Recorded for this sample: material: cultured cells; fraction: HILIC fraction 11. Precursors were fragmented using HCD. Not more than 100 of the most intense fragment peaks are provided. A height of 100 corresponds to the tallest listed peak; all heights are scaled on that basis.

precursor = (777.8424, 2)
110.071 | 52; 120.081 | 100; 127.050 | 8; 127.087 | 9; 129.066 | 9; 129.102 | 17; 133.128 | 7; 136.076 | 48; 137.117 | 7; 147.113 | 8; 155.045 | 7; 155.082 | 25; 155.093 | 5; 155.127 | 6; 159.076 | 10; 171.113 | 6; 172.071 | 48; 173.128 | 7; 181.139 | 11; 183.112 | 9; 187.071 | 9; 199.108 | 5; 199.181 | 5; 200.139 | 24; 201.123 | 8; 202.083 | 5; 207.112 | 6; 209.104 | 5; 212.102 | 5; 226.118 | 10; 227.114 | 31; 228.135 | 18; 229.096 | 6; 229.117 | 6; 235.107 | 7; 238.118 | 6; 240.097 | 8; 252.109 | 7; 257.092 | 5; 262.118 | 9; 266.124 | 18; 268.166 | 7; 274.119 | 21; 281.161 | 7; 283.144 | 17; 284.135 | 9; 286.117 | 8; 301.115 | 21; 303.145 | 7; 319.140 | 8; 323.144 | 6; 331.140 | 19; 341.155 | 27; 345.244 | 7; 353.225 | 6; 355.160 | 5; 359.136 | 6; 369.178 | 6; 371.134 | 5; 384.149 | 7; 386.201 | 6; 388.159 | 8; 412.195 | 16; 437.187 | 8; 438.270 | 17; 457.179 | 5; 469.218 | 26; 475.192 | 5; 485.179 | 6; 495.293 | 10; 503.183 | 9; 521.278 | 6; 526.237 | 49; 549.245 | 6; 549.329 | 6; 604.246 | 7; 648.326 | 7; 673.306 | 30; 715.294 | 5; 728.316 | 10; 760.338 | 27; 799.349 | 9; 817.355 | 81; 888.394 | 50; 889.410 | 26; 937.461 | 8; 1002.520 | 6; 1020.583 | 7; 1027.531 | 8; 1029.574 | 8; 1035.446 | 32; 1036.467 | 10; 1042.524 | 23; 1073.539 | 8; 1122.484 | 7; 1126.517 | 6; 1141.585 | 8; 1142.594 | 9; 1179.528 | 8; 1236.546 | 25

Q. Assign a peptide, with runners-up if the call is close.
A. GNFGGSFAGSFGGAGGHA
Assignment confidence: secure, 99%
Other possibilities: -

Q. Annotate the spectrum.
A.
ion	m/z
immonium H	110.07
immonium F	120.08
int. AG	129.07
b2-NH3	155.05
b2	172.07
int. GGS	202.08
int. SF-CO	207.11
y2-H2O	209.10
y2	227.11
int. SF	235.11
int. GGH	252.11
int. NF	262.12
y3-H2O	266.12
y3	284.14
b3	319.14
y4-H2O	323.14
y4	341.16
b4-NH3	359.14
y5	412.20
y6	469.22
b6-NH3	503.18
y7	526.24
y8	673.31
y9	760.34
y10-H2O	799.35
y10	817.36
y11	888.39
y13	1122.48
y14	1179.53
y15	1236.55